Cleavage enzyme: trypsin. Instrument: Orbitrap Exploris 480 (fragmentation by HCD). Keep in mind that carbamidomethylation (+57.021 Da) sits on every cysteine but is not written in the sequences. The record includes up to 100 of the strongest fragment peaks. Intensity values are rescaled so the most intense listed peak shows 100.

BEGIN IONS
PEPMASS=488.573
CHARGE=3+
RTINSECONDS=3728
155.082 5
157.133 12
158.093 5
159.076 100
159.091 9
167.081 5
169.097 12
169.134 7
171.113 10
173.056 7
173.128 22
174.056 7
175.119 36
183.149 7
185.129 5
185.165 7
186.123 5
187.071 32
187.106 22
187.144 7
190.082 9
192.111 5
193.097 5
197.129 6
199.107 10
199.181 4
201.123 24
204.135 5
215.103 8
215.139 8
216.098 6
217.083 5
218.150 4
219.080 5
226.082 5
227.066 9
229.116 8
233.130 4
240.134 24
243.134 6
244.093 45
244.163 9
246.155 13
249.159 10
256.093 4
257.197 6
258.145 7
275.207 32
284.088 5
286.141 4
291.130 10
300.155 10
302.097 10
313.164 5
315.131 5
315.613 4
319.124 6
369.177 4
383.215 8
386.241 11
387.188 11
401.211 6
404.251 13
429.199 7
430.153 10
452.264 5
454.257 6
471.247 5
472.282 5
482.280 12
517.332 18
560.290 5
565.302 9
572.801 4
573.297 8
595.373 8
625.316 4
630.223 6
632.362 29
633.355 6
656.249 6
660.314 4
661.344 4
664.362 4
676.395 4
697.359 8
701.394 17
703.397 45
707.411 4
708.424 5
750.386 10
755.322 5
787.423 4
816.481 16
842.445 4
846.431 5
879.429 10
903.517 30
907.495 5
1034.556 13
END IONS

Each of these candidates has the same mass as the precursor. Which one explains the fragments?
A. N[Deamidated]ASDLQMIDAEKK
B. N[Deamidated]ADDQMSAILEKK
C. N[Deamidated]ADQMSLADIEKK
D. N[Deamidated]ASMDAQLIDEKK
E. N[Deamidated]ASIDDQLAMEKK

Answer: C
Matches among the b and y ions: 4 for A, 5 for B, 12 for C, 4 for D and 4 for E.

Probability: 0.98
Labelled peaks: 159.076 -> a2, 187.071 -> b2, 257.197 -> y2-H2O, 275.207 -> y2, 284.088 -> b3-H2O, 300.155 -> int(LAD), 302.097 -> b3, 315.131 -> int(ADQ), 386.241 -> y3-H2O, 387.188 -> int(SLAD), 404.251 -> y3, 429.199 -> int(ADIE), 430.153 -> b4, 452.264 -> y8^2, 517.332 -> y4, 572.801 -> y10-H2O^2, 573.297 -> y10-NH3^2, 630.223 -> b6-H2O, 632.362 -> y5, 703.397 -> y6, 816.481 -> y7, 903.517 -> y8, 1034.556 -> y9